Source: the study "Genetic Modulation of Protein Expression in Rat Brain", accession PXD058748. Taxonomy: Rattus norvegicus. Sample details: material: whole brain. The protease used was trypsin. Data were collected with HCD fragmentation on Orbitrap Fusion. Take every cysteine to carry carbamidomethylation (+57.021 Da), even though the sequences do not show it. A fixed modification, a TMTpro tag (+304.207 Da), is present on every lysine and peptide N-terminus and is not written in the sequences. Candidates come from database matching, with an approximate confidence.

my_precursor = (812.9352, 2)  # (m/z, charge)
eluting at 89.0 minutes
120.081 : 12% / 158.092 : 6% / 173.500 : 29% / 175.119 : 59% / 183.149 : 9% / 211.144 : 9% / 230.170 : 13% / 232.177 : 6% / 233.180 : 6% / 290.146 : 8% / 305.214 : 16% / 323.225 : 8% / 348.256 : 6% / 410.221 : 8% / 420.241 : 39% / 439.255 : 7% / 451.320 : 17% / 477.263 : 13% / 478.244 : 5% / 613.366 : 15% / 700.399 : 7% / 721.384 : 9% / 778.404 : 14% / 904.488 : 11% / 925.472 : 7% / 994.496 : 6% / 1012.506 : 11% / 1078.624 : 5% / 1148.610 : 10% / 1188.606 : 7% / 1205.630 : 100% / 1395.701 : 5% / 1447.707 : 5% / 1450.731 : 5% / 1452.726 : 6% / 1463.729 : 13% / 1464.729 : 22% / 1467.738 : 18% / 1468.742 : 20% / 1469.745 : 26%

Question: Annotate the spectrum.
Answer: 175.119 y1, 290.146 y2, 613.366 y5, 700.399 y6, 904.488 y8, 1148.610 y10, 1205.630 y11, 420.241 b1, 477.263 b2, 721.384 b4, 778.404 b5, 925.472 b6, 1012.506 b7, 158.092 y1-NH3, 1188.606 y11-NH3, 994.496 b7-H2O, 183.149 int PL-CO, 211.144 int PL, 439.255 int PLID, 120.081 imm. F, 305.214 tag ion

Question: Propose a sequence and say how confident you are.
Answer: DGPFGFSPLIDR
Posterior probability: 99%

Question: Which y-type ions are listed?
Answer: y1, y2, y5, y6, y8, y10 and y11.

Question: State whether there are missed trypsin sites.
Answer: No missed sites.